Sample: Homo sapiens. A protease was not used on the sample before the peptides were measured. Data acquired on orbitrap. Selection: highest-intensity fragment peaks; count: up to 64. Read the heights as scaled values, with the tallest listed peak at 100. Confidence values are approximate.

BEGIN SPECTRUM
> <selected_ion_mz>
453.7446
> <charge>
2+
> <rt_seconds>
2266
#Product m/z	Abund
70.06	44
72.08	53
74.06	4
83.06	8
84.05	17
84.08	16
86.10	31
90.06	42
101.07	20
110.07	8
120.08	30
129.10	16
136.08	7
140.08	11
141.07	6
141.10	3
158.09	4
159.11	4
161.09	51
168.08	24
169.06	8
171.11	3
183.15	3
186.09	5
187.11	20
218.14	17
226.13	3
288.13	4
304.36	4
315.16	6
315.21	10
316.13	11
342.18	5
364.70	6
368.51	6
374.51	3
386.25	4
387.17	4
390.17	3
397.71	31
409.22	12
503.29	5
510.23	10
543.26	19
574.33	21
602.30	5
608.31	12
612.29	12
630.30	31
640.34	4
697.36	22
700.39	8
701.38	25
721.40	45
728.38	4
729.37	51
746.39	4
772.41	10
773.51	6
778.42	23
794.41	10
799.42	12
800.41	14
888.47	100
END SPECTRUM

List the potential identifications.
QGFARSVAA
Confidence: 0.99
Could also be: none close

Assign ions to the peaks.
90.06 = y1+, 161.09 = y2+, 503.29 = y5+, 574.33 = y6+, 721.40 = y7+, 778.42 = y8+, 186.09 = b2+, 746.39 = b7+, 409.22 = b8++, 168.08 = b2-H2O+, 169.06 = b2-NH3+, 316.13 = b3-NH3+, 387.17 = b4-NH3+, 543.26 = b5-NH3+, 630.30 = b6-NH3+, 315.16 = b6-H2O++, 728.38 = b7-H2O+, 729.37 = b7-NH3+, 364.70 = b7-H2O++, 799.42 = b8-H2O+, 800.41 = b8-NH3+, 101.07 = a1+, 158.09 = a2+, 159.11 = internal SV-CO, 171.11 = internal VA, 187.11 = internal SV, 72.08 = immonium V, 84.05 = immonium Q-NH3, 120.08 = immonium F

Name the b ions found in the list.
b2, b7 and b8.

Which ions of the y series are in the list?
y1, y2, y5, y6, y7 and y8.

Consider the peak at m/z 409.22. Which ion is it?
m/z 409.22 is labelled b8++, which refers to the first 8 residues (QGFARSVA), charge 2+.